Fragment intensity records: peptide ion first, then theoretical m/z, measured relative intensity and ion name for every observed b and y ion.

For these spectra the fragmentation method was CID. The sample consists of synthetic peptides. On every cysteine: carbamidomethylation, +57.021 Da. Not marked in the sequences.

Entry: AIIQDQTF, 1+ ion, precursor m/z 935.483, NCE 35
    298.21(3) "b3+"
    395.19(3) "y3+"
    426.27(11) "b4+"
    510.22(7) "y4+"
    541.30(23) "b5+"
    638.28(30) "y5+"
    669.36(41) "b6+"
    751.36(41) "y6+"
    770.40(100) "b7+"

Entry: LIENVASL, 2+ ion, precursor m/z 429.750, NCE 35
    132.10(39) "y1+"
    219.13(45) "y2+"
    227.18(18) "b2+"
    290.17(25) "y3+"
    356.22(14) "b3+"
    389.24(9) "y4+"
    470.26(9) "b4+"
    503.28(5) "y5+"
    569.33(50) "b5+"
    632.33(23) "y6+"
    640.37(52) "b6+"
    727.40(100) "b7+"
    745.41(9) "y7+"

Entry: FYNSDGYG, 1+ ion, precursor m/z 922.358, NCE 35
    311.14(6) "b2+"
    411.15(8) "y4+"
    425.18(8) "b3+"
    498.18(4) "y5+"
    512.21(14) "b4+"
    612.23(22) "y6+"
    627.24(49) "b5+"
    684.26(20) "b6+"
    775.29(2) "y7+"
    847.33(100) "b7+"

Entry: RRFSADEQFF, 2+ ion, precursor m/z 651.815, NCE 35
    309.68(2) "b5++"
    313.21(21) "b2+"
    367.19(100) "b6++"
    431.71(24) "b7++"
    441.21(7) "y3+"
    460.28(3) "b3+"
    495.74(23) "b8++"
    547.31(8) "b4+"
    569.28(54) "b9++"
    570.26(33) "y4+"
    573.76(5) "y9++"
    618.35(14) "b5+"
    733.37(56) "b6+"
    756.32(2) "y6+"
    843.35(2) "y7+"
    862.42(8) "b7+"
    990.48(4) "b8+"
    1137.54(3) "b9+"
    1146.52(1) "y9+"